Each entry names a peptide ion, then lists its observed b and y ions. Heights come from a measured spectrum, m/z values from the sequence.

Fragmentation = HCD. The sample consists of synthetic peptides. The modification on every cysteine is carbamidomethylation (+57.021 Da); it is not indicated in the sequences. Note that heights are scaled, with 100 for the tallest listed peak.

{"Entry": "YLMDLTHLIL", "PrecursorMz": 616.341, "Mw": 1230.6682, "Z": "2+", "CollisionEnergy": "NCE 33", "mz_values": [132.1019, 245.1860, 277.1547, 408.1952, 437.7100, 494.2520, 495.3289, 523.2221, 596.3766, 636.3062, 709.4607, 737.3538, 874.4128, 955.5281, 987.4968, 1068.6122, 1100.5809], "intensity_values": [16, 12, 100, 3, 13, 2, 22, 5, 8, 1, 5, 2, 13, 26, 14, 5, 2], "ion": ["y1", "y2", "b2", "b3", "b7^2+", "b8^2+", "y4", "b4", "y5", "b5", "y6", "b6", "b7", "y8", "b8", "y9", "b9"]}

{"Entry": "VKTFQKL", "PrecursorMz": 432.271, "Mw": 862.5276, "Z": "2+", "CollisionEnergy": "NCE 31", "mz_values": [132.1019, 228.1707, 260.1969, 329.2183, 366.7238, 382.7369, 388.2554, 535.3239, 604.3453, 636.3715, 732.4403, 764.4665], "intensity_values": [29, 34, 100, 10, 4, 45, 20, 23, 6, 96, 4, 34], "ion": ["y1", "b2", "y2", "b3", "b6^2+", "y6^2+", "y3", "y4", "b5", "y5", "b6", "y6"]}

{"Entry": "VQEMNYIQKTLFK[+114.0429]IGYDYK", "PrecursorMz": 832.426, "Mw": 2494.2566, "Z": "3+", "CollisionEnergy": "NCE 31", "mz_values": [147.1128, 228.1343, 310.1761, 357.1768, 425.2031, 574.2928, 588.2664, 618.3081, 645.2878, 745.4061, 758.3719, 765.3236, 809.4354, 865.9774, 869.4532, 878.4077, 947.5091, 1000.5098, 1004.5306, 1070.0508, 1134.5612, 1147.5782, 1198.6014, 1235.6089, 1260.6624, 1361.7100, 1489.8049, 1617.8635], "intensity_values": [19, 89, 65, 40, 14, 13, 11, 5, 66, 12, 48, 6, 10, 24, 7, 6, 15, 31, 35, 37, 100, 40, 11, 6, 15, 18, 9, 9], "ion": ["y1", "b2", "y2", "b3", "y3", "y8^2+", "y4", "b10^2+", "y5", "y11^2+", "y6", "b6", "y12^2+", "y13^2+", "b13^2+", "b7", "y14^2+", "y7", "y15^2+", "y16^2+", "b9", "y8", "y18^2+", "b10", "y9", "y10", "y11", "y12"]}

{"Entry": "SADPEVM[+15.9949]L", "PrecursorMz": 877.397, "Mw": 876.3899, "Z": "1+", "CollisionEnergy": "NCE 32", "mz_values": [159.0764, 274.1034, 279.1373, 371.1561, 378.2057, 500.1987, 599.2672, 604.3011, 746.3026], "intensity_values": [7, 24, 53, 15, 43, 52, 82, 100, 19], "ion": ["b2", "b3", "y2", "b4", "y3", "b5", "b6", "y5", "b7"]}

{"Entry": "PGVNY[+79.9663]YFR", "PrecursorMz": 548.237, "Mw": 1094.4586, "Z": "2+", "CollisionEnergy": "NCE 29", "mz_values": [155.0815, 175.1190, 254.1499, 322.1874, 368.1928, 421.6653, 471.1995, 485.2507, 611.2225, 728.2803, 774.2858, 842.3233, 921.3542, 941.3917, 998.4131], "intensity_values": [41, 9, 16, 6, 5, 3, 5, 13, 6, 22, 4, 74, 2, 29, 100], "ion": ["b2", "y1", "b3", "y2", "b4", "y5^2+", "y6^2+", "y3", "b5", "y4", "b6", "y5", "b7", "y6", "y7"]}

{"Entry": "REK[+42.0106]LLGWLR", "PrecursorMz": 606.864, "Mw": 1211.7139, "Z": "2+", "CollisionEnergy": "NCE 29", "mz_values": [175.1190, 286.1510, 288.2030, 456.2565, 463.2664, 519.8083, 531.3038, 569.3406, 644.3879, 682.4246, 739.4461, 757.4719, 925.5254, 927.5775, 1038.6095, 1056.6200], "intensity_values": [100, 5, 5, 5, 5, 4, 6, 12, 12, 27, 33, 5, 54, 18, 71, 29], "ion": ["y1", "b2", "y2", "b3", "b7^2+", "b8^2+", "y4", "b4", "y5", "b5", "b6", "y6", "b7", "y7", "b8", "y8"]}

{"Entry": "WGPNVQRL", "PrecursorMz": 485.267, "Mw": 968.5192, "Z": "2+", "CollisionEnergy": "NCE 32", "mz_values": [132.1019, 244.1080, 288.2030, 363.7165, 392.2272, 416.2616, 515.3300, 629.3729, 726.4257, 783.4471, 838.4318], "intensity_values": [11, 6, 7, 37, 3, 24, 23, 35, 63, 100, 10], "ion": ["y1", "b2", "y2", "y6^2+", "y7^2+", "y3", "y4", "y5", "y6", "y7", "b7"]}

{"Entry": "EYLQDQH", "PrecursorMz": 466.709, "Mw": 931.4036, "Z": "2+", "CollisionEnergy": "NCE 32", "mz_values": [156.0768, 284.1353, 293.1132, 320.6561, 399.1623, 527.2208, 640.3049, 803.3682], "intensity_values": [100, 23, 21, 17, 73, 49, 68, 9], "ion": ["y1", "y2", "b2", "y5^2+", "y3", "y4", "y5", "y6"]}

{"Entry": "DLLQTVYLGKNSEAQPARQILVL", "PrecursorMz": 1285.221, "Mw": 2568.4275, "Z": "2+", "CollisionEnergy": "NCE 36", "mz_values": [229.1183, 231.1703, 342.2024, 470.2609, 571.3086, 670.3770, 741.4981, 783.9517, 812.5353, 833.4404, 869.0045, 909.5880, 946.5244, 950.5362, 993.0262, 1000.0704, 1037.6466, 1050.5942, 1057.0554, 1108.6837, 1113.5975, 1114.6235, 1170.1395, 1171.1655, 1219.6737, 1227.7075, 1237.7263, 1245.6837, 1324.7583, 1438.8013, 1623.9177], "intensity_values": [97, 3, 74, 30, 67, 27, 13, 2, 3, 19, 3, 100, 6, 10, 5, 7, 18, 7, 8, 36, 10, 8, 12, 9, 7, 4, 10, 4, 21, 25, 6], "ion": ["b2", "y2", "b3", "b4", "b5", "b6", "y6", "y14^2+", "y7", "b7", "y16^2+", "y8", "b8", "y17^2+", "b18^2+", "y18^2+", "y9", "y19^2+", "b19^2+", "y10", "b20^2+", "y20^2+", "b21^2+", "y21^2+", "b22^2+", "y22^2+", "y11", "b11", "y12", "y13", "y15"]}

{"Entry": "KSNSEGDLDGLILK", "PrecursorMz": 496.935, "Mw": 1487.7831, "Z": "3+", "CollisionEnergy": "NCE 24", "mz_values": [147.1128, 216.1343, 260.1969, 273.6295, 302.1403, 329.7103, 330.1772, 359.6537, 373.2809, 386.2524, 416.1958, 417.2092, 473.7093, 486.3650, 502.2200, 543.3865, 546.2518, 558.7620, 603.2733, 658.4134, 718.3002, 771.4974, 831.3843, 886.5244, 943.5459, 946.4113, 1003.4327, 1116.5167], "intensity_values": [11, 2, 14, 4, 2, 4, 4, 9, 14, 14, 3, 8, 2, 5, 2, 55, 16, 1, 8, 100, 99, 16, 7, 3, 7, 1, 4, 3], "ion": ["y1", "b2", "y2", "b5^2+", "b6^2+", "y6^2+", "b3", "b7^2+", "y3", "y7^2+", "b8^2+", "b4", "b9^2+", "y4", "b10^2+", "y5", "b5", "b11^2+", "b6", "y6", "b7", "y7", "b8", "y8", "y9", "b9", "b10", "b11"]}

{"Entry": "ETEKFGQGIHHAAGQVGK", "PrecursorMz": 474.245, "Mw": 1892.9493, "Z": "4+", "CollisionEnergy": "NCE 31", "mz_values": [147.1128, 204.1343, 231.0975, 303.2027, 339.8578, 358.8650, 384.2116, 420.5583, 431.2613, 452.7410, 469.5811, 488.2827, 509.2831, 512.2794, 537.7938, 555.2936, 559.3198, 564.2776, 588.9762, 601.8231, 630.3569, 635.3035, 703.8680, 732.3549, 767.4158, 767.9155, 904.4748], "intensity_values": [32, 70, 7, 37, 1, 7, 54, 1, 2, 81, 5, 43, 8, 27, 100, 14, 53, 8, 11, 11, 90, 1, 46, 8, 44, 4, 8], "ion": ["y1", "y2", "b2", "y3", "y10^3+", "y11^3+", "y8^2+", "y13^3+", "y4", "y9^2+", "y14^3+", "y5", "y10^2+", "y15^3+", "y11^2+", "y16^3+", "y6", "b10^2+", "y17^3+", "y12^2+", "y7", "b5", "y14^2+", "b14^2+", "y8", "y15^2+", "y9"]}